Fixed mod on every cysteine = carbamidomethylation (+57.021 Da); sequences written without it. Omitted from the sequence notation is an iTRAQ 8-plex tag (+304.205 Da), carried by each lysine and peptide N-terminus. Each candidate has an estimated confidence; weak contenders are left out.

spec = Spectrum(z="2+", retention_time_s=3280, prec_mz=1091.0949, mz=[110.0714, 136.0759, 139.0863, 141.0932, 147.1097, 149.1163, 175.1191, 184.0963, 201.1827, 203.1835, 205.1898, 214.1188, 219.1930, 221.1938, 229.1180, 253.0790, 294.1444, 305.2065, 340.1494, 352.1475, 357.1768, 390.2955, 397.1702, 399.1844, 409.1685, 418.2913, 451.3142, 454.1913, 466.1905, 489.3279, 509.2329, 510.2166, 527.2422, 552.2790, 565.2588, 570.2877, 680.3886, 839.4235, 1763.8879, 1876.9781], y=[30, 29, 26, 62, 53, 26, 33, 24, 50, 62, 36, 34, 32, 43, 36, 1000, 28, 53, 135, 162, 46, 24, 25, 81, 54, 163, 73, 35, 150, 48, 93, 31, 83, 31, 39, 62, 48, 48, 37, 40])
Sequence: LFDITGTAYDLTDK
Posterior probability: 30%
Alternative assignments: -
Precursor neutral mass: 2180.175 Da
Peaks accounted for:
451.3142,y1
1763.8879,y13
418.2913,b1
680.3886,b3
390.2955,a1
136.0759,Imm-Y

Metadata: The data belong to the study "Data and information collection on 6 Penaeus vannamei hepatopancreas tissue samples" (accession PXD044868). The sample material stems from Penaeus vannamei. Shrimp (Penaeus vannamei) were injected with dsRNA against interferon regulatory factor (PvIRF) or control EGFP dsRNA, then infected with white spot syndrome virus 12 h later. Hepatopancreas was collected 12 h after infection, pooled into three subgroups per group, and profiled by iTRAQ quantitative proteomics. Sample details: material: hepatopancreas; treatment: white spot syndrome virus infection; time: 12 h post infection. The digesting enzyme was trypsin. Acquisition instrument: Q Exactive HF.